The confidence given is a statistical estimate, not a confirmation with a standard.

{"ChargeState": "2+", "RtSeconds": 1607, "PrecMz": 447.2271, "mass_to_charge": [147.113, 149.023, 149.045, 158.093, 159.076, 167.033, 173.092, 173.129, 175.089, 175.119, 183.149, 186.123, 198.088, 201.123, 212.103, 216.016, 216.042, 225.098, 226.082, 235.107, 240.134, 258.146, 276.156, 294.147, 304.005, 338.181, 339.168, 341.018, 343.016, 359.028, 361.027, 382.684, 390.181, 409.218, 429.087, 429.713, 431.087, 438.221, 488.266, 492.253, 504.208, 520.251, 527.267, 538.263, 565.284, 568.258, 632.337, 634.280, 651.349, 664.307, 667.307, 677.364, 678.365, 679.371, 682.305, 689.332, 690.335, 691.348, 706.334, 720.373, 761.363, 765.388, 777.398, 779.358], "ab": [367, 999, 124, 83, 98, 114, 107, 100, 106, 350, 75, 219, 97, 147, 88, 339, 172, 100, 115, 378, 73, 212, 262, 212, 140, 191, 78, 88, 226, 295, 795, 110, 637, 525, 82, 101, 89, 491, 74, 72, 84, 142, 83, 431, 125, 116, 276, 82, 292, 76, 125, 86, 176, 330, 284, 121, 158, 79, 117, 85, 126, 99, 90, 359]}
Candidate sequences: {"QNLEAYR": 0.99}
Share of listed intensity explained: 23%; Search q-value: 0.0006; Neutral mass: 892.440 Da
Interpreted peaks:
- 175.119: y1
- 338.181: y2
- 409.218: y3
- 538.263: y4
- 651.349: y5
- 765.388: y6
- 158.093: y1-17
- 520.251: y4-18
- 225.098: b2-18
- 226.082: b2-17
- 339.168: b3-17
- 438.221: parent-18^2

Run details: Organism of origin: Bos taurus. Protease: trypsin. Instrument and fragmentation method: Q Exactive, HCD.